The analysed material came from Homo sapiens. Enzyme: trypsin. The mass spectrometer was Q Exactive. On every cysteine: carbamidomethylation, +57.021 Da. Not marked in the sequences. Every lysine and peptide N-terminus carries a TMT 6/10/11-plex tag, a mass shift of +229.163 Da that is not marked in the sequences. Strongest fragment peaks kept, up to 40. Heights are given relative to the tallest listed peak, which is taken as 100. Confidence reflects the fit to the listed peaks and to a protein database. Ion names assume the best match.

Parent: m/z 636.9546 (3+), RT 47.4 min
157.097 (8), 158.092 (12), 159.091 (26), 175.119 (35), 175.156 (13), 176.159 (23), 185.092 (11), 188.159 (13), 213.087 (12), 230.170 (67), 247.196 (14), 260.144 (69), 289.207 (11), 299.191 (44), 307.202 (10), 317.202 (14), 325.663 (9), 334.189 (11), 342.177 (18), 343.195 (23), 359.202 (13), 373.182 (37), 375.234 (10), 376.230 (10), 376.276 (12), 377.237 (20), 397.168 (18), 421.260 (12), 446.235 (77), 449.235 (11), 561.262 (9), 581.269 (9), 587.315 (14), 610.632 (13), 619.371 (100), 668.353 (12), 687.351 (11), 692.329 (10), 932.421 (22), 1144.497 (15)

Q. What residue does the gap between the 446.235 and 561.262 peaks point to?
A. The gap comes to 115.027. The residue that fits is aspartate (D), residue mass 115.027.

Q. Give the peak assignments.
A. 158.092 (y1-NH3), 159.091 (Imm-W), 175.119 (y1), 230.170 (tag ion), 325.663 (b3^2), 334.189 (b4-H3PO4^2), 342.177 (y3-NH3), 359.202 (y3), 397.168 (b1), 446.235 (y4), 561.262 (y5), 581.269 (internal-PRDPD), 932.421 (y8), 1144.497 (y10)

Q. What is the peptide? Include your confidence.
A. S[Phospho]PRDPDANWDSPSR
Match confidence: firm
Competing matches: -

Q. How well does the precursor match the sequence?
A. The error is +2.8 ppm relative to the theoretical m/z of 636.9528.